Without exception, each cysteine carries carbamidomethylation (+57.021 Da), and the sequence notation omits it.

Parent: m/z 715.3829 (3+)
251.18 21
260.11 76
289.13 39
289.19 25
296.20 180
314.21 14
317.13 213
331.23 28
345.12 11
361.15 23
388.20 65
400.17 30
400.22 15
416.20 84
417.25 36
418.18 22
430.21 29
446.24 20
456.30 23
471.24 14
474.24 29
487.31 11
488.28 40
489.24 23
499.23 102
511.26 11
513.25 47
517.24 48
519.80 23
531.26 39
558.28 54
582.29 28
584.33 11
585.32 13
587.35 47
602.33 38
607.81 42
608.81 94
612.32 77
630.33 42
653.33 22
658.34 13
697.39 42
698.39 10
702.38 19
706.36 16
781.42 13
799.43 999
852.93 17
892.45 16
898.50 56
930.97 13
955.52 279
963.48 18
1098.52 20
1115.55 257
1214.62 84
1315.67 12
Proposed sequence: LGLGVAAGHGLNYDNVHPIAR
Certainty: about even
Observed mass: 2143.127 Da
Matched peaks:
456.30 → y4+
612.32 → b13++
852.93 → y16++
930.97 → y18++
Probably co-isolated: ITVCGVPDVAGAAAK/2 at m/z 714.88, with y3+ 289.19, b3+ 314.21, b4+ 474.24, y6+ 488.28, b5+ 531.26, y7+ 587.35, b6+ 630.33, y8+ 702.38, y9+ 799.43, y10+ 898.50, y11+ 955.52, y12+ 1115.55, y13+ 1214.62, y14+ 1315.67

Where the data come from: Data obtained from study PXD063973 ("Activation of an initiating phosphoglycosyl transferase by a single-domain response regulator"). Material from Myxococcus xanthus DK 1622 was analysed. Sample details: strain: DK1622 background; material: cells. Enzymatic digestion was performed using trypsin. The measurements used Orbitrap Exploris 480 as the mass spectrometer and HCD for fragmentation.